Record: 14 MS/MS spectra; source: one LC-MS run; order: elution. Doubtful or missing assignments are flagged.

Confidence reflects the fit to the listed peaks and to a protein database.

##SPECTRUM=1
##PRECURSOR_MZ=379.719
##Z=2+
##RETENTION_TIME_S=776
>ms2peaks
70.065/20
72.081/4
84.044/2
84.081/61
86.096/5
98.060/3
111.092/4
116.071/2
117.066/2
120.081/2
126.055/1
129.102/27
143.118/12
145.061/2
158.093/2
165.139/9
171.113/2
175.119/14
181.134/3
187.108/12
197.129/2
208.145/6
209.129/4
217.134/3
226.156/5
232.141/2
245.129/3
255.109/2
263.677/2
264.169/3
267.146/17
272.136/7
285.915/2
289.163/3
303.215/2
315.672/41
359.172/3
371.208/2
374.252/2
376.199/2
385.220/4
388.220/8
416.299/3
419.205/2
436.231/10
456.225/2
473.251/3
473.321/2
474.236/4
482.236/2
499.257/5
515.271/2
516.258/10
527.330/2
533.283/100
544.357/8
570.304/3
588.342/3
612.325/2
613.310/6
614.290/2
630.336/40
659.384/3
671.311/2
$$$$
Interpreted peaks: -
Call: not identified
Observed mass: 757.423 Da

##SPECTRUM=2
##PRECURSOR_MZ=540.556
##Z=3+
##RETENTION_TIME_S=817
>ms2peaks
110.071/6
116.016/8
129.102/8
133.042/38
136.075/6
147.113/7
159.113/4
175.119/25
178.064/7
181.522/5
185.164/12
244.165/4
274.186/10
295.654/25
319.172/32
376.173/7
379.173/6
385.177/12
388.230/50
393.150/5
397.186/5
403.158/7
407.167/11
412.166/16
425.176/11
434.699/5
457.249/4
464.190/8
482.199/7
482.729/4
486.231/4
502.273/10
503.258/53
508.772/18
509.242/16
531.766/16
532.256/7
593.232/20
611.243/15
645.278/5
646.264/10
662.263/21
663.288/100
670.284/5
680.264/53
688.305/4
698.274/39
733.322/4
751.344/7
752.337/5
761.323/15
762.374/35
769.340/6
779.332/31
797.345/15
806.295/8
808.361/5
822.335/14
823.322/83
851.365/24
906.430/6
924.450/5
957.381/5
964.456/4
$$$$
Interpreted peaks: -
Call: unassigned
Observed mass: 1618.646 Da
Several fragments fit a peptide of similar m/z: ESAHGESVC[+57.0215]C[+57.0215]NNVR, charge 3, m/z 540.23; its peaks: y1 175.12, y2 274.19, y3 388.23, b4 425.18, b5 482.20, y4 502.27, b6 611.24, b7 698.27, b8 797.35, y6 822.34

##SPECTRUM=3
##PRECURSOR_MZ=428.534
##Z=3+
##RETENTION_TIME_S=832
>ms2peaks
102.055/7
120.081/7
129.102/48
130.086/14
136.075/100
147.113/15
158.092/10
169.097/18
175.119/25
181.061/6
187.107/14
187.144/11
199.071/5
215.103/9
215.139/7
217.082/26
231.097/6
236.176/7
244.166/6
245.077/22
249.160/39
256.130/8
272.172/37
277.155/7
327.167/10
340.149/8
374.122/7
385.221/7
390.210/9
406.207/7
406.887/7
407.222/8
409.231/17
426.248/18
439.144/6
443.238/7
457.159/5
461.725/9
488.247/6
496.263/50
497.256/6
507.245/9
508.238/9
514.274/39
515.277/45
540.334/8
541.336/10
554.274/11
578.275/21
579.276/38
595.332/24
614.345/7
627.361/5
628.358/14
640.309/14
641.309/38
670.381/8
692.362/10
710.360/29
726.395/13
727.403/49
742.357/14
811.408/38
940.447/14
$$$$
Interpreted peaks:
m/z 175.12: y1
m/z 272.17: y2
m/z 409.23: y3
m/z 496.26: y4
m/z 595.33: y5
m/z 710.36: y6
m/z 811.41: y7
m/z 406.21: y7(2+)
m/z 940.45: y8
m/z 215.10: b2
m/z 158.09: y1-NH3
m/z 461.73: y8-H2O(2+)
m/z 187.11: a2
m/z 374.12: int DEE
m/z 102.06: Imm-E
Call: VDEETDVSHPR
Reliability: very strong, 99%
Calculated monoisotopic mass: 1282.5790 Da
Observed mass: 1282.580 Da
Order not shown by the fragments: V1-D2

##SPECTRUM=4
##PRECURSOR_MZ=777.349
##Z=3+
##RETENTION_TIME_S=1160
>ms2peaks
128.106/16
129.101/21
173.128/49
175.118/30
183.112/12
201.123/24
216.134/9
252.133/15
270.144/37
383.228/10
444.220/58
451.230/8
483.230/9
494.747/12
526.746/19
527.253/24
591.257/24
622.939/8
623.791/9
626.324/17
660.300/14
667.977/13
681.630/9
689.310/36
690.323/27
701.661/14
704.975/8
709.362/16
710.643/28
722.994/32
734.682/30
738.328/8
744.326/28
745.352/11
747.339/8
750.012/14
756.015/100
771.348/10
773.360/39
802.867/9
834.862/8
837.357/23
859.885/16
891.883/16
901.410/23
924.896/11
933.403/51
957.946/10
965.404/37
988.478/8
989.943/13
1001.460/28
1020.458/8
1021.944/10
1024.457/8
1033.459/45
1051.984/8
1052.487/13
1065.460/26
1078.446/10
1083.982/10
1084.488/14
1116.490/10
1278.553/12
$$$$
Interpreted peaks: -
Call: no reliable match
Observed mass: 2329.025 Da

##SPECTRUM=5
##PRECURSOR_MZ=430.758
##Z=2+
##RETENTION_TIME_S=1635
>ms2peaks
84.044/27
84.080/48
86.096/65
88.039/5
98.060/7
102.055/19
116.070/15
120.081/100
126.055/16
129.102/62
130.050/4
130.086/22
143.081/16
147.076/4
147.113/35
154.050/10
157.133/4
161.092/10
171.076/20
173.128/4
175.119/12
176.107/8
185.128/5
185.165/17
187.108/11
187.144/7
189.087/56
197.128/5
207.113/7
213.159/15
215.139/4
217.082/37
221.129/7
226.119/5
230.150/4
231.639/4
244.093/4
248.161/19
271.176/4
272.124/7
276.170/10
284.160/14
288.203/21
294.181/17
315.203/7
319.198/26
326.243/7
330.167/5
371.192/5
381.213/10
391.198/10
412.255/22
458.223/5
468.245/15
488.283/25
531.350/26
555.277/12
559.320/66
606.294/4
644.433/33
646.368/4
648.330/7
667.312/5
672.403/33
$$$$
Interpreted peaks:
m/z 147.11: y1
m/z 248.16: y2
m/z 531.35: y5
m/z 644.43: y6
m/z 217.08: b2
m/z 330.17: b3
m/z 129.10: y1-H2O
m/z 130.09: y1-NH3
m/z 230.15: y2-H2O
m/z 189.09: a2
m/z 84.04: Imm-E-H2O
m/z 84.08: Imm-K-NH3
m/z 86.10: Imm-L/I
m/z 102.06: Imm-E
Call: SEIAVLTK
Reliability: very weak, 30%
Observed mass: 859.501 Da
Further peaks fit a co-eluting peptide: FKDVDESSSFK, charge 3, m/z 430.21; its peaks: b2 276.17, y2 294.18, y3 381.21, b3 391.20, y4 468.25, y5 555.28

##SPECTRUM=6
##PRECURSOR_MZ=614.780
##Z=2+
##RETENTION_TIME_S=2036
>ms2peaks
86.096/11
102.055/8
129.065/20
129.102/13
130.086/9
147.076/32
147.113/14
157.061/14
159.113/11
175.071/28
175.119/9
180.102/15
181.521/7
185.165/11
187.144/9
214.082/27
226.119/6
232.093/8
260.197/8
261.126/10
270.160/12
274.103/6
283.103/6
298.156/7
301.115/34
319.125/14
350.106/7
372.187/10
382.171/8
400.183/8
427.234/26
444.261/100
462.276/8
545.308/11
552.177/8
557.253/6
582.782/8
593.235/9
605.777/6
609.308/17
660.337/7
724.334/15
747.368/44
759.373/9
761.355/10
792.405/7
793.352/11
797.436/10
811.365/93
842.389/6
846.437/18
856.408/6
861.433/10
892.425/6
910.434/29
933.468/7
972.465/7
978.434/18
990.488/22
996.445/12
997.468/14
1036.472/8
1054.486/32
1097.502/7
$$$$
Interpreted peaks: -
Call: unknown
Observed mass: 1227.545 Da

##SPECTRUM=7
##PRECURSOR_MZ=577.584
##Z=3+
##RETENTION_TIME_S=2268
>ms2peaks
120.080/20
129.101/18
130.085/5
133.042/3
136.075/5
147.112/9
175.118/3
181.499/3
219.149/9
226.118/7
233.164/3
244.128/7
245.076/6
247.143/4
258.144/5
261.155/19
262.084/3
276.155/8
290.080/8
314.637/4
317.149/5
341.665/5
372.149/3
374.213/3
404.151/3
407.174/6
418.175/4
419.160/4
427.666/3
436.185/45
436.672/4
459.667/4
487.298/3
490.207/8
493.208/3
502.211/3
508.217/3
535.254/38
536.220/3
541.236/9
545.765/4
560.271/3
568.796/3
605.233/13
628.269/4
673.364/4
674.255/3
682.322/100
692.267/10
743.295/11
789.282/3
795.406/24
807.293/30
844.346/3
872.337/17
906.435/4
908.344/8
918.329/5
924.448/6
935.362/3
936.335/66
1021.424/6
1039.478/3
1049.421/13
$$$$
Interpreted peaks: -
Call: no peptide assigned
Observed mass: 1729.730 Da

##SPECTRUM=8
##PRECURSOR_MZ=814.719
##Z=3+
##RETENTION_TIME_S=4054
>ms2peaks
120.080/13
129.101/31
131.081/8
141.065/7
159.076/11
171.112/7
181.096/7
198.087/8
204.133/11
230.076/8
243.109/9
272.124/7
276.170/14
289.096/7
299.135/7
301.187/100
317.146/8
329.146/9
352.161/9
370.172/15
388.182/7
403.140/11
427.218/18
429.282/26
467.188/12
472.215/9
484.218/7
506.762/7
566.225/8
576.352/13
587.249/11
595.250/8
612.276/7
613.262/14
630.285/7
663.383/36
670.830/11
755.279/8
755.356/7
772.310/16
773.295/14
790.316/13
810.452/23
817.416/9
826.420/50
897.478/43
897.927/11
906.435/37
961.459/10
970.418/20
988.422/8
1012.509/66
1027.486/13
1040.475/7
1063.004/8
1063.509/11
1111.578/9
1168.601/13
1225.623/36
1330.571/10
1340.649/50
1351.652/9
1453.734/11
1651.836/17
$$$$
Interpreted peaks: -
Call: unassigned
Observed mass: 2441.135 Da
Several fragments fit a peptide of similar m/z: GTGTANQC[+57.0215]PTIDGGVDSFSFKPGK, charge 3, m/z 814.39; its peaks: b2 159.08, y2 204.13, y3 301.19, b4 317.15, b5 388.18, y4 429.28, y5 576.35, b7 630.29, y6 663.38, b8 790.32, y7 810.45, y8 897.48, b10 988.42, y9 1012.51, y10 1111.58, y11 1168.60, y12 1225.62, b14 1330.57, y13 1340.65, y14 1453.73, y16 1651.84

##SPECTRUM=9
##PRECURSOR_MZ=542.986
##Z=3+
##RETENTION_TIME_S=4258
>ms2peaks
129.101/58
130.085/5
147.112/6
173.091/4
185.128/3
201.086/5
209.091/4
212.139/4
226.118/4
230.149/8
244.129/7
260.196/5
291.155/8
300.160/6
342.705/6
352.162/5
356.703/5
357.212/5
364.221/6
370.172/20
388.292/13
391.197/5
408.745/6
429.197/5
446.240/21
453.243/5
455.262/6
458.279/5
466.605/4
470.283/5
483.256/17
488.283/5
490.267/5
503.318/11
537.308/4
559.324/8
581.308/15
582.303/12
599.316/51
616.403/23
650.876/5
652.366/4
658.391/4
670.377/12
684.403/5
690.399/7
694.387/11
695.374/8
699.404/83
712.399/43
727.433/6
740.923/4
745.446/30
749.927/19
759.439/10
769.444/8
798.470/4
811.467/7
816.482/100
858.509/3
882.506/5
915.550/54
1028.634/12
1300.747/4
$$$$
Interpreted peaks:
m/z 147.11: y1
m/z 260.20: y2
m/z 388.29: y3
m/z 503.32: y4
m/z 616.40: y5
m/z 745.45: y6
m/z 816.48: y7
m/z 408.75: y7(2+)
m/z 915.55: y8
m/z 458.28: y8(2+)
m/z 1028.63: y9
m/z 1300.75: y12
m/z 650.88: y12(2+)
m/z 699.40: y13(2+)
m/z 466.61: y13(3+)
m/z 749.93: y14(2+)
m/z 230.15: b2
m/z 599.32: b6
m/z 300.16: b6(2+)
m/z 712.40: b7
m/z 356.70: b7(2+)
m/z 811.47: b8
m/z 882.51: b9
m/z 740.92: b14(2+)
m/z 129.10: y1-H2O
m/z 130.09: y1-NH3
m/z 727.43: y6-H2O
m/z 364.22: y6-H2O(2+)
m/z 798.47: y7-H2O
m/z 690.40: y13-H2O(2+)
m/z 212.14: b2-H2O
m/z 453.24: b5-H2O
m/z 581.31: b6-H2O
m/z 291.16: b6-H2O(2+)
m/z 694.39: b7-H2O
m/z 695.37: b7-NH3
m/z 684.40: a7
m/z 537.31: parent-NH3(3+)
m/z 173.09: int AE-CO
m/z 201.09: int AE
m/z 244.13: int DK
m/z 357.21: int LDK
m/z 370.17: int PGSQ
m/z 429.20: int AELD
m/z 483.26: int PGSQI
Call: KTPGSQIVAELDKLK
Reliability: very strong, 99%
Calculated monoisotopic mass: 1625.9352 Da
Observed mass: 1625.936 Da
Order not shown by the fragments: G4-Q6

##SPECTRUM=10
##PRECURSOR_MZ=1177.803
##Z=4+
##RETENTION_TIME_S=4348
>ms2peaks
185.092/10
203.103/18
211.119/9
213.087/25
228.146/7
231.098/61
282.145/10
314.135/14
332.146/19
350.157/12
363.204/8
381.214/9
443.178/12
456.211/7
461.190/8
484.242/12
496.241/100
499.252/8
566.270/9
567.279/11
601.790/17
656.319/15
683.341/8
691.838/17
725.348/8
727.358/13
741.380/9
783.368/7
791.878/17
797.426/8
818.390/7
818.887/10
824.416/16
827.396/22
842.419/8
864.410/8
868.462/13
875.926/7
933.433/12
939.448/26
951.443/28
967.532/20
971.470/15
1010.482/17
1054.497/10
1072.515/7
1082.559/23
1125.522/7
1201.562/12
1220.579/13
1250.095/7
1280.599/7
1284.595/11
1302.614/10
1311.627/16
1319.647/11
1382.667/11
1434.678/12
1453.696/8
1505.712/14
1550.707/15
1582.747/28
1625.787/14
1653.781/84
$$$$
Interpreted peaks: -
Call: unknown
Observed mass: 4707.183 Da

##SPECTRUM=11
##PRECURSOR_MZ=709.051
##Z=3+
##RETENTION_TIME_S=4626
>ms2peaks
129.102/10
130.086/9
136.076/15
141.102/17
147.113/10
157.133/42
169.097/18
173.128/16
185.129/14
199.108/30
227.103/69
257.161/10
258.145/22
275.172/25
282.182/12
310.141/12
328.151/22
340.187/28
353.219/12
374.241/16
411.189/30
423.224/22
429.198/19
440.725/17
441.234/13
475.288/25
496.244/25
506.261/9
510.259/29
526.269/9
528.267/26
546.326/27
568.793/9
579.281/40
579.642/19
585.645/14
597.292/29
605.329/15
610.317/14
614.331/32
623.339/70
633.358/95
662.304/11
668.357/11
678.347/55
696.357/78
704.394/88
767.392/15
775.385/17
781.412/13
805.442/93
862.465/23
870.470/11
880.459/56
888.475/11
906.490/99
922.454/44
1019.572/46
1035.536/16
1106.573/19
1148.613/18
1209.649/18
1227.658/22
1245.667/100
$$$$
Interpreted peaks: -
Call: unassigned
Observed mass: 2124.131 Da

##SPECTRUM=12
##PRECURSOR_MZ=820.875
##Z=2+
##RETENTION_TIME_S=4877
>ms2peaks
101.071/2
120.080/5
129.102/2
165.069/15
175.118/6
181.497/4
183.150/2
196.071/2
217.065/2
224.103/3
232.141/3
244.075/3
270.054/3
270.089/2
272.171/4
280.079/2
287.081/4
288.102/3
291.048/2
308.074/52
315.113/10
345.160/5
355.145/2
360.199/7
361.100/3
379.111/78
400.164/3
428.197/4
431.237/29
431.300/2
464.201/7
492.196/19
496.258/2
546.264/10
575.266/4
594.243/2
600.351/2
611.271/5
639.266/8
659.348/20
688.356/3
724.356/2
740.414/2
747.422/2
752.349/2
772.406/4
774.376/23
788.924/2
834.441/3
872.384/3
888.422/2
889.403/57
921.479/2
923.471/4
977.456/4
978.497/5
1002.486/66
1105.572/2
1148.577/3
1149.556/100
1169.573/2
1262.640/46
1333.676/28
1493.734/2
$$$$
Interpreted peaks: -
Call: no confident match
Observed mass: 1639.735 Da

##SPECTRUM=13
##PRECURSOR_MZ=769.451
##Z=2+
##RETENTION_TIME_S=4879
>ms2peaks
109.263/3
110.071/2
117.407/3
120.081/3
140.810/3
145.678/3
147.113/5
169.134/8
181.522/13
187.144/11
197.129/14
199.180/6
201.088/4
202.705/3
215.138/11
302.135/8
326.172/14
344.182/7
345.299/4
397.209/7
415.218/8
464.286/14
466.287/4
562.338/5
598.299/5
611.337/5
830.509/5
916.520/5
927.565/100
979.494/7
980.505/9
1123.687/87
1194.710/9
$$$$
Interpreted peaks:
m/z 830.51: y8
m/z 927.57: y9
m/z 464.29: y9(2+)
m/z 1123.69: y11
m/z 562.34: y11(2+)
m/z 1194.71: y12
m/z 215.14: b2
m/z 344.18: b3
m/z 415.22: b4
m/z 611.34: b6
m/z 197.13: b2-H2O
m/z 326.17: b3-H2O
m/z 397.21: b4-H2O
m/z 187.14: a2
m/z 201.09: int EA
m/z 302.14: int TEA
Call: LTEAPVPGTTLGILR
Reliability: strong, 90%
Calculated monoisotopic mass: 1536.8875 Da
Observed mass: 1536.887 Da
Order not shown by the fragments: L1-T2, P5-V6, G8-R15

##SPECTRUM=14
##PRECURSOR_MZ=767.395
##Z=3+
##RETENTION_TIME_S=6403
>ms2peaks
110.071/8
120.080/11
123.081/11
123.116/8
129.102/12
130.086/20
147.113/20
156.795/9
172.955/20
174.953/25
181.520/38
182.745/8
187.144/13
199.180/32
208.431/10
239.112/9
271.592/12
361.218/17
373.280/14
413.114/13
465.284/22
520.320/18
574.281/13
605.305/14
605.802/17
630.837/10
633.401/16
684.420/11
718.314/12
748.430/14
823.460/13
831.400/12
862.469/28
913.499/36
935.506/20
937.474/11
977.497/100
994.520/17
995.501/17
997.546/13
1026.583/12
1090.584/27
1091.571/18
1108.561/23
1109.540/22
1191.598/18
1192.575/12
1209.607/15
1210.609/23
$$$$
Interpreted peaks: -
Call: none found
Observed mass: 2299.163 Da
Several fragments fit a peptide of similar m/z: IITHPNFNGNTLDNDIM[+15.9949]LIK, charge 3, m/z 767.06; its peaks: y1 147.11, y3 373.28, b4 465.28, y4 520.32, y5 633.40, y6 748.43, y7 862.47, y8 977.50, y9 1090.58, b10 1108.56, b11 1209.61

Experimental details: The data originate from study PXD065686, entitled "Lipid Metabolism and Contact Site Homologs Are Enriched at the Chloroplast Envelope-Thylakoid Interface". Taxon: Lathyrus oleraceus. Recorded for this sample: material: chloroplast membrane fraction; extract: sucrose gradient membrane fraction, in-gel tryptic digest. Protease: trypsin. For these measurements the instrument was Orbitrap Eclipse.